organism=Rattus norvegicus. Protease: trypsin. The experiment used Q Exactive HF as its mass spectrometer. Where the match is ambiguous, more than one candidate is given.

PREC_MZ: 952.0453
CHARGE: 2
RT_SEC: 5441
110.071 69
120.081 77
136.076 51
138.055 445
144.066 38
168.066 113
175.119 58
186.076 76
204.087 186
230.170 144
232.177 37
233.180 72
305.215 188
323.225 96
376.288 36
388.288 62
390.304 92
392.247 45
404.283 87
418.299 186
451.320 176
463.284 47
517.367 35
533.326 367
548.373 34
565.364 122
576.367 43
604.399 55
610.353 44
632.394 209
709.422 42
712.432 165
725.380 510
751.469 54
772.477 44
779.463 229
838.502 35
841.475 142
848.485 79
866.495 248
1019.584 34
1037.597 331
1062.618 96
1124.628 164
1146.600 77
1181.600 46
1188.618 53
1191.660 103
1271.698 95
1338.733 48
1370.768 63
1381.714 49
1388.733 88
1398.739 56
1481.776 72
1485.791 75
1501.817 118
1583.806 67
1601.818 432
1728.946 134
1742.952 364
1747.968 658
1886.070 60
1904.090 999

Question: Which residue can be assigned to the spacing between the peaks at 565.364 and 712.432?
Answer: It works out to 147.068, which fits phenylalanine (F) (residue mass 147.068).

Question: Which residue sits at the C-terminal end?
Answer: Lysine, i.e. K.

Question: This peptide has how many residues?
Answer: 11 residues long.

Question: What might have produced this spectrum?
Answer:
* (+304.21)-IDVFSPVEFNK(+304.21) | firm, 99%

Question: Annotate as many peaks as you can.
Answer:
  120.081 imm F
  305.215 whole tag
  390.304 a1
  418.299 b1
  451.320 y1
  533.326 b2
  565.364 y2
  604.399 a3
  632.394 b3
  712.432 y3
  751.469 a4
  779.463 b4
  838.502 a5
  841.475 y4
  848.485 b5-H2O
  866.495 b5
  1019.584 y6-H2O
  1037.597 y6
  1062.618 b7
  1124.628 y7
  1191.660 b8
  1271.698 y8
  1338.733 b9
  1370.768 y9
  1485.791 y10

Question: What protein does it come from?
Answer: Vacuolar protein sorting-associated protein 51 homolog (Vps51, A6HZC7), residues 686 to 696.

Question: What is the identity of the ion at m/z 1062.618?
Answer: m/z 1062.618 is due to b7, that is, the first 7 residues (IDVFSPV), charge 1+.

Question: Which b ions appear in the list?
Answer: b1, b2, b3, b4, b5, b7, b8 and b9.

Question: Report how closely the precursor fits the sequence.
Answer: The mass error is +0.7 ppm, as the calculated m/z is 952.0447.